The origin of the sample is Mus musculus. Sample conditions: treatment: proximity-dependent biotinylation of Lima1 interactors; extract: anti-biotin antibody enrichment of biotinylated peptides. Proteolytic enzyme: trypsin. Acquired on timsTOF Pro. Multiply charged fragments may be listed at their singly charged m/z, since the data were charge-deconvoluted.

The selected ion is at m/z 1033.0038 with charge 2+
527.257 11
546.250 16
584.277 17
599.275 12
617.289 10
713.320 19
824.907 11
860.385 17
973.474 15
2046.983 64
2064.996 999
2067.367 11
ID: GTTGTQASFLQLFEGDHQK (0.90)
Explained intensity: 93%
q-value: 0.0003
Protein: Adenylosuccinate lyase (Adsl, P54822)
Position in protein: 200-218
Neutral mass: 2063.993 Da
Order not fixed by the main ion series: G1-Q6, S8-Q11, D16-K19
Peak labels: 527.257 (y4), 546.250 (b6), 584.277 (y5), 599.275 (b7-H2O), 617.289 (b7), 713.320 (y6), 860.385 (y7), 973.474 (y8), 2064.996 (parent)